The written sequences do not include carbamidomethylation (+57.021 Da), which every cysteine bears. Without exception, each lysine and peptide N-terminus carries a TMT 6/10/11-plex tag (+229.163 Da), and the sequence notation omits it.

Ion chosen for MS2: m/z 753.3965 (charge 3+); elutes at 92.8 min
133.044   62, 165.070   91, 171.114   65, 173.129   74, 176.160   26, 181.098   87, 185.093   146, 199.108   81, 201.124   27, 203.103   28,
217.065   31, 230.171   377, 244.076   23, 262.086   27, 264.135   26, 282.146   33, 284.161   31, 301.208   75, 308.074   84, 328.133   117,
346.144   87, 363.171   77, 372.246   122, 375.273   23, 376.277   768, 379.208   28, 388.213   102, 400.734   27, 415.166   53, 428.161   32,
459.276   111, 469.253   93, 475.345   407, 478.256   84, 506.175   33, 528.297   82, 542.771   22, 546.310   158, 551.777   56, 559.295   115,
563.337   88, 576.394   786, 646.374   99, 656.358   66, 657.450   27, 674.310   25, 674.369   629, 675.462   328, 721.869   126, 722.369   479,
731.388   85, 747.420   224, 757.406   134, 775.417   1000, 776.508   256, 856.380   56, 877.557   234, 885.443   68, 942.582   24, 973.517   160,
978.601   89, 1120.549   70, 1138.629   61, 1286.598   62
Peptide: AASSQTPTM[Oxidation]CTTTVTVK, 0.99
Formula: C88[13C]8H166N22[15N]2O33S2 | Theoretical neutral mass: 2257.1700 Da | Stretches of unproven order: P7-T8
Peak identities: 133.044 is Imm-C(cam) | 171.114 is int TP-CO | 173.129 is int TV-CO | 181.098 is int TP-H2O | 185.093 is int TT-H2O | 199.108 is int TP | 201.124 is int TV | 203.103 is int TT | 230.171 is whole tag | 244.076 is int CT-H2O | 262.086 is int CT | 301.208 is b1 | 308.074 is int M[Oxidation]C | 328.133 is int PTM[Oxidation]-H2O | 346.144 is int PTM[Oxidation] | 372.246 is b2 | 376.277 is y1 | 459.276 is b3 | 475.345 is y2 | 506.175 is int PTM[Oxidation]C | 528.297 is b4-H2O | 546.310 is b4 | 576.394 is y3 | 646.374 is a5 | 656.358 is b5-H2O | 657.450 is y4-H2O | 674.369 is b5 | 675.462 is y4 | 747.420 is a6 | 757.406 is b6-H2O | 775.417 is b6 | 776.508 is y5 | 877.557 is y6 | 973.517 is b8 | 978.601 is y7 | 1120.549 is b9 | 1138.629 is y8

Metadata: Digestion: trypsin. Tandem mass spectra were obtained on Q Exactive HF.